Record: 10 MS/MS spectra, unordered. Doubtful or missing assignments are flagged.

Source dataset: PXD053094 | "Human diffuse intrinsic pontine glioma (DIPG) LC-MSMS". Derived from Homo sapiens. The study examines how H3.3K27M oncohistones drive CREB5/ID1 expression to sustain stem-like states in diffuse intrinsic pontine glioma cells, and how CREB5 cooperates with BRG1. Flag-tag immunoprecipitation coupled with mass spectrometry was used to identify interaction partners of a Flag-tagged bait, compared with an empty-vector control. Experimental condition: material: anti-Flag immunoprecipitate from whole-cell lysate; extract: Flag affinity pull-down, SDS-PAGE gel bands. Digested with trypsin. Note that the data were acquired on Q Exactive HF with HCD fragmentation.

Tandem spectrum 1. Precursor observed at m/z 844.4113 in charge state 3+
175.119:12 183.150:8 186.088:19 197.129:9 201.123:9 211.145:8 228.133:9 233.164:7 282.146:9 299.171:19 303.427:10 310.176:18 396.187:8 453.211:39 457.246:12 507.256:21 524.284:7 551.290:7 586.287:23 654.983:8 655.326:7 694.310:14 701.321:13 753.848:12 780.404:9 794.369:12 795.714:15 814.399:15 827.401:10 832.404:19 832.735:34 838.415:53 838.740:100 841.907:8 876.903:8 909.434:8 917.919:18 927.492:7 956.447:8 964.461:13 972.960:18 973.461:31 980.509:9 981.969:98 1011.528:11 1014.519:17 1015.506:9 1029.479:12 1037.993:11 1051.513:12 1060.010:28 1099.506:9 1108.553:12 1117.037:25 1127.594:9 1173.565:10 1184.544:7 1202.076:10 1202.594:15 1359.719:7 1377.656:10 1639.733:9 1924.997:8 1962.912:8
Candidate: QGLNGVPILSEEELSLLDEFYK and a calcium ion in place of two protons (+37.947 Da), position not fixed by the fragments
Certainty: high, 90%
Protein: Caprin-1 (CAPRIN1, Q14444) | Residues: 170-191 | Protein's organism: Homo sapiens
Matched peaks: 183.150 (internal PI-CO); 186.088 (b2); 197.129 (internal VP); 201.123 (internal LS); 211.145 (internal PI); 228.133 (internal LN); 282.146 (b3-NH3); 299.171 (b3); 310.176 (y2); 396.187 (b4-NH3); 453.211 (b5-NH3); 457.246 (y3); 551.290 (b6-H2O); 586.287 (y4); 701.321 (y5); 814.399 (y6); 838.415 (precursor-H2O^3); 838.740 (precursor-NH3^3); 876.903 (y14^2); 927.492 (y7); 972.960 (y16-H2O^2); 973.461 (y16-NH3^2); 981.969 (y16^2); 1014.519 (y8); 1051.513 (y18-NH3^2); 1060.010 (y18^2); 1117.037 (y19^2); 1127.594 (y9); 1173.565 (y20^2); 1202.076 (y21^2); 1639.733 (y13); 1962.912 (y16)

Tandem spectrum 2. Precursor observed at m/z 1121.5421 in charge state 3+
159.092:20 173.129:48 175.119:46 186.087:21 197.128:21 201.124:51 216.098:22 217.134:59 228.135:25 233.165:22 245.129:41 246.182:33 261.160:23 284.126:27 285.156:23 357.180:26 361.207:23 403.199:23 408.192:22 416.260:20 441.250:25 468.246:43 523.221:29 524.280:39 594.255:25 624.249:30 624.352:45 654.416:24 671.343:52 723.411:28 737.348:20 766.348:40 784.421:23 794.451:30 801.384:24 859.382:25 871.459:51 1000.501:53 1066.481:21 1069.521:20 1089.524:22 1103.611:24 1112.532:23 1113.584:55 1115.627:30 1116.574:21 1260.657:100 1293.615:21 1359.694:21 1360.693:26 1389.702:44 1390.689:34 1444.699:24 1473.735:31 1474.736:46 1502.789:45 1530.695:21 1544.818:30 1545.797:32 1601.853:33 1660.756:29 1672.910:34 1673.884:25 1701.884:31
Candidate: ADPFYDEQENHSLIGVAN(deam)VFLESLFYDVK as its M+2 isotope
Certainty: high, 85%
Modifications: deamidation on N18 | Calculated mass: 3359.5874 Da | Protein: Kinesin-like protein KIF13B (KIF13B, Q9NQT8) | Residues: 787-815 | Protein's organism: Homo sapiens
Matched peaks: 228.135 (internal GVA); 246.182 (y2); 284.126 (b3); 361.207 (y3); 408.192 (internal PFY); 523.221 (internal DPFY); 524.280 (y4); 594.255 (b5); 671.343 (y5); 784.421 (y6); 871.459 (y7); 1000.501 (y8); 1113.584 (y9); 1260.657 (y10); 1359.694 (y11); 1360.693 (y11 13C); 1474.736 (y12); 1545.797 (y13); 1701.884 (y15)

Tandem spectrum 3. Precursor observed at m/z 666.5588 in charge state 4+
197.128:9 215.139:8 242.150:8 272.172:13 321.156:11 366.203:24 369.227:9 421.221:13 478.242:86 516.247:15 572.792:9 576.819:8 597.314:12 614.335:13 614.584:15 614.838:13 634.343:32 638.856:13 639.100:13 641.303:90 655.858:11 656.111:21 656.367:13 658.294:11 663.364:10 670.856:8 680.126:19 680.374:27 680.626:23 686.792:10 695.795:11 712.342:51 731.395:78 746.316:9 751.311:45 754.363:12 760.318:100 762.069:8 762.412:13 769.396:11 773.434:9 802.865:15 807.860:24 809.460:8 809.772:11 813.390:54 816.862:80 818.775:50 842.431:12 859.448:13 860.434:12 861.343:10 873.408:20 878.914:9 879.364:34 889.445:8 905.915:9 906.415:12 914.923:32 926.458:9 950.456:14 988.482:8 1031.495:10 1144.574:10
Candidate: EDEDPHRPPTSEELLTAYGYM(cam)R
Certainty: very low, 35%
Matched peaks: 516.247 (y8^2); 572.792 (y9^2); 686.792 (b12-H2O^2); 695.795 (b12^2); 746.316 (y5); 751.311 (b13-H2O^2); 760.318 (b13^2); 807.860 (b14-H2O^2); 816.862 (b14^2); 861.343 (b7-H2O); 873.408 (b15^2); 879.364 (b7); 914.923 (b16-H2O^2); 950.456 (b17-H2O^2); 1031.495 (y8); 1144.574 (y9)

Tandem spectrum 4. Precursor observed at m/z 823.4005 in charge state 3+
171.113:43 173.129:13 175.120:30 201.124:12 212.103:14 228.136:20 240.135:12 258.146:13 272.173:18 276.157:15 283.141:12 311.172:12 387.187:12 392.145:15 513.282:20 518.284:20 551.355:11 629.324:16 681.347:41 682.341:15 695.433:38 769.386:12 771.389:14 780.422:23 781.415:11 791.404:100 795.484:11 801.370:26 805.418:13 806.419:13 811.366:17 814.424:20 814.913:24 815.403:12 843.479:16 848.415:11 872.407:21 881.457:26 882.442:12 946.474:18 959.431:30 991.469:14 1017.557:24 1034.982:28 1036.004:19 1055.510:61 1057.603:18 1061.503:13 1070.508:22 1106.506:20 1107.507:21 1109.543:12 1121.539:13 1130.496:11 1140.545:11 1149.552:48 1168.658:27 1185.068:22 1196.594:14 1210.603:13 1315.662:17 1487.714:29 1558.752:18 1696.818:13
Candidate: VAGTASGTQHAGDFIC(pam)TVYLEEK
Certainty: high, 90%
Modifications: propionamide on C16 | Calculated mass: 2467.1689 Da | Protein: Arf-GAP with Rho-GAP domain, ANK repeat and PH domain-containing protein 1 (ARAP1, Q96P48) | Residues: 1161-1183 | Protein's organism: Homo sapiens
Matched peaks: 171.113 (b2); 228.136 (b3); 258.146 (y2-H2O); 276.157 (y2); 311.172 (b4-H2O); 387.187 (y3-H2O); 518.284 (y4); 681.347 (y5); 780.422 (y6); 848.415 (y14^2); 881.457 (y7); 991.469 (y17^2); 1034.982 (y18^2); 1055.510 (y8); 1061.503 (y19-H2O^2); 1070.508 (y19^2); 1140.545 (y21-H2O^2); 1149.552 (y21^2); 1185.068 (y22^2); 1315.662 (y10); 1487.714 (y12); 1558.752 (y13)

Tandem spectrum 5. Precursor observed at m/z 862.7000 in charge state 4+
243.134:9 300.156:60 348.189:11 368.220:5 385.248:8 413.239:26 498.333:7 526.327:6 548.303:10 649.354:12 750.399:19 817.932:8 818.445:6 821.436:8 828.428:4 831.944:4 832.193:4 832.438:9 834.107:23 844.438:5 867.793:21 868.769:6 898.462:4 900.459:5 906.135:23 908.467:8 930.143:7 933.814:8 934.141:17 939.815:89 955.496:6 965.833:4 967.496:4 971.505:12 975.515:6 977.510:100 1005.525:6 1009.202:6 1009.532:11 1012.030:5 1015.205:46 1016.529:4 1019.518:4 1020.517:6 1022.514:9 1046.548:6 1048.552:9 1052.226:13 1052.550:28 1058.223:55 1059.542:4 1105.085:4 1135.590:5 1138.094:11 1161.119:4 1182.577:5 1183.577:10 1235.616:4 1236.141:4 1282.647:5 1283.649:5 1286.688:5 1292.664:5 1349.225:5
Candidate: GIEILTDM(cam)SRPVELSDRETLLNSATTSLNSK
Certainty: very low, 15%
Other contenders: GIEILTD(cam)MSRPVELSDRETLLNSATTSLNSK - very low, 15%; GIEILTDMSRPVE(cam)LSDRETLLNSATTSLNSK - very low, 5%
Too few site-determining ions to place the modification firmly.
Matched peaks for the leading candidate: 300.156 (b3); 348.189 (y3); 385.248 (a4); 413.239 (b4); 498.333 (a5); 526.327 (b5); 548.303 (y5); 649.354 (y6); 750.399 (y7); 817.932 (y15^2); 821.436 (y8); 898.462 (b16-H2O^2); 908.467 (y9); 933.814 (b25^3); 934.141 (b25^3 13C); 967.496 (b26^3); 975.515 (y18^2); 1022.514 (y10); 1135.590 (y11); 1138.094 (y21^2)

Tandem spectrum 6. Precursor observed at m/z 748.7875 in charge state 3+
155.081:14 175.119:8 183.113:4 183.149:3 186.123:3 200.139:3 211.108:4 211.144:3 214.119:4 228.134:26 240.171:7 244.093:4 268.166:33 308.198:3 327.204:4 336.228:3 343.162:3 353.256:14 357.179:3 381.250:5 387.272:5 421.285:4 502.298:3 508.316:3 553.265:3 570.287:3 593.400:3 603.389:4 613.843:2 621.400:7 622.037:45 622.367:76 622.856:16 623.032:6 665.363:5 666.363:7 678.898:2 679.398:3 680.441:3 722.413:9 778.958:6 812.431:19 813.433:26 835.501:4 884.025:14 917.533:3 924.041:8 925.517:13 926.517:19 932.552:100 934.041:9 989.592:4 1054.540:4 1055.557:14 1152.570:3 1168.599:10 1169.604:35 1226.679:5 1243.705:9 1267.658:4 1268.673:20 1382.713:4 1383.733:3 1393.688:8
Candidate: GPLIPPLLSLPPPPWGR(me)GPIR
Certainty: moderate, 75%
Matched peaks: 155.081 (b2); 175.119 (y1); 183.149 (internal PL-CO); 211.144 (internal PL); 240.171 (a3); 268.166 (b3); 308.198 (internal IPP); 353.256 (a4); 381.250 (b4); 508.316 (internal PPLLS); 613.843 (y11-NH3^2); 621.400 (internal PPLLSL); 678.898 (y12^2); 679.398 (y12^2 13C); 722.413 (y13^2); 778.958 (y14^2); 835.501 (y15^2); 884.025 (y16^2); 924.041 (y17-NH3^2); 932.552 (y17^2); 1226.679 (y11-NH3); 1243.705 (y11)

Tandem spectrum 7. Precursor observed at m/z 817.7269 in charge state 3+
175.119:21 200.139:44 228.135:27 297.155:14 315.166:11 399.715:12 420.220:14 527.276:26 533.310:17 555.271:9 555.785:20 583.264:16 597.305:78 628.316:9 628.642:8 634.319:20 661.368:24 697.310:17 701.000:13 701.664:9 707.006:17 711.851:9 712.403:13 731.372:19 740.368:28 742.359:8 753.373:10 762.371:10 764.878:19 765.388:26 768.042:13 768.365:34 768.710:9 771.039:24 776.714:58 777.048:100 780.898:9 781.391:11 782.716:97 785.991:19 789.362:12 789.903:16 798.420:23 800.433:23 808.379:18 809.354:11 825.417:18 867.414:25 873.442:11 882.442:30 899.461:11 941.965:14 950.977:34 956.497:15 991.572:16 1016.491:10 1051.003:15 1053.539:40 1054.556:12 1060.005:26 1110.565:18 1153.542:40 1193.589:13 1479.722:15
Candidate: no reliable match

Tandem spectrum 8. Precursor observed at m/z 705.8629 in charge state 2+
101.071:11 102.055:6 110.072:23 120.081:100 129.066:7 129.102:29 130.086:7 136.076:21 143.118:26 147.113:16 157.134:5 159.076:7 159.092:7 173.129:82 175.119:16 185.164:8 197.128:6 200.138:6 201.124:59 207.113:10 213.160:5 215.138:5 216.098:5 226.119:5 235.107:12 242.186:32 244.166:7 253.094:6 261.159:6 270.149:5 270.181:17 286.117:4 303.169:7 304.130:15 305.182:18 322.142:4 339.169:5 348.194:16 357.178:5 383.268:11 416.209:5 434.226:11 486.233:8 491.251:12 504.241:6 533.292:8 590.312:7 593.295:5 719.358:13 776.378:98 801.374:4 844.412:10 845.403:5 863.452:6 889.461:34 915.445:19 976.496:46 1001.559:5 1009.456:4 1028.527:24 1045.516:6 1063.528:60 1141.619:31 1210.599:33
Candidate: SLFSSIGE(cam)VESAK
Certainty: low, 60%
Other contenders: SLFSSIGEVE(cam)SAK - very low, 15%
Too few site-determining ions to place the modification firmly.
Matched peaks for the leading candidate: 102.055 (imm E); 120.081 (imm F); 129.102 (y1-H2O); 130.086 (y1-NH3); 147.113 (y1); 159.076 (internal SA); 173.129 (a2); 200.138 (y2-H2O); 201.124 (b2); 207.113 (internal FS-CO); 235.107 (internal FS); 261.159 (internal LF); 304.130 (internal FSS-H2O); 305.182 (y3); 322.142 (internal FSS); 339.169 (internal IGE(cam)-H2O); 348.194 (b3); 357.178 (internal IGE(cam)); 434.226 (y4); 504.241 (b5-H2O); 533.292 (y5); 719.358 (y6); 776.378 (y7); 889.461 (y8); 976.496 (y9); 1045.516 (y10-H2O); 1063.528 (y10); 1210.599 (y11)

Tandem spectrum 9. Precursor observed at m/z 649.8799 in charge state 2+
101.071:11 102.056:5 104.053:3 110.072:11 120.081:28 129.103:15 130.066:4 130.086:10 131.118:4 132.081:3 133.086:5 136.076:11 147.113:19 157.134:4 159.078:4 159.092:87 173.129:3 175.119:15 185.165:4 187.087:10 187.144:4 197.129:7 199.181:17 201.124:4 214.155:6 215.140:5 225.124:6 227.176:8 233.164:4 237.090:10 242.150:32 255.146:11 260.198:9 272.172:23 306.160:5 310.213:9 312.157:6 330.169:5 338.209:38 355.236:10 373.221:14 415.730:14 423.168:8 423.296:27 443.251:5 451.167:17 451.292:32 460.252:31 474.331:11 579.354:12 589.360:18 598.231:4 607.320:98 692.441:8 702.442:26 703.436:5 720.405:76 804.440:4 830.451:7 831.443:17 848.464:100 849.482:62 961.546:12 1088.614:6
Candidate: (pyro)-ELLIQIFSTPR
Certainty: moderate, 75%
Matched peaks: 101.071 (imm Q); 102.056 (imm E); 120.081 (imm F); 175.119 (y1); 197.129 (a2); 199.181 (internal LL-CO); 214.155 (internal IQ-CO); 225.124 (b2); 227.176 (internal LL); 242.150 (internal IQ); 255.146 (y2-NH3); 272.172 (y2); 310.213 (a3); 338.209 (b3); 355.236 (internal LIQ); 373.221 (y3); 415.730 (y7-H2O^2); 423.296 (a4); 451.292 (b4); 460.252 (y4); 579.354 (b5); 607.320 (y5); 692.441 (b6); 720.405 (y6); 830.451 (y7-H2O); 831.443 (y7-NH3); 848.464 (y7); 961.546 (y8)

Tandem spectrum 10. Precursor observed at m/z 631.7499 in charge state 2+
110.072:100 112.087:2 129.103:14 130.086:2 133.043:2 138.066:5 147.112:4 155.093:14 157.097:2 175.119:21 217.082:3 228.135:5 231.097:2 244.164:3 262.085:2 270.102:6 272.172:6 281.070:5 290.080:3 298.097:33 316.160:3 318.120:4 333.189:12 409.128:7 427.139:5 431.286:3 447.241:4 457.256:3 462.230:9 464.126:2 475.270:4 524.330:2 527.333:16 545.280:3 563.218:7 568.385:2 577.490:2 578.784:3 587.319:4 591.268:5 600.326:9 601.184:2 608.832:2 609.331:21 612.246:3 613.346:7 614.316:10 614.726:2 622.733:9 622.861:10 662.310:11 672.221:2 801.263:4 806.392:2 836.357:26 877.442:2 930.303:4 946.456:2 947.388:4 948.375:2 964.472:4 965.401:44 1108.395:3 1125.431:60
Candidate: HC(cam)EC(pam)AEEGTR
Certainty: high, 90%
Modifications: carbamidomethylation on C2 and propionamide on C4 | Calculated mass: 1261.4816 Da | Protein: Cullin-associated NEDD8-dissociated protein 1 (CAND1, Q86VP6) | Residues: 939-948 | Protein's organism: Homo sapiens
Matched peaks: 110.072 (imm H); 112.087 (imm R-NH3); 133.043 (imm C(cam)); 175.119 (y1); 262.085 (internal C(cam)E-CO); 270.102 (a2); 290.080 (internal C(cam)E); 298.097 (b2); 316.160 (y3-NH3); 333.189 (y3); 409.128 (b3-H2O); 427.139 (b3); 462.230 (y4); 464.126 (internal C(cam)EC(pam)); 563.218 (y9^2); 591.268 (y5); 601.184 (b4); 662.310 (y6); 672.221 (b5); 801.263 (b6); 836.357 (y7); 930.303 (b7); 947.388 (y8-H2O); 948.375 (y8-NH3); 965.401 (y8); 1108.395 (y9-NH3); 1125.431 (y9)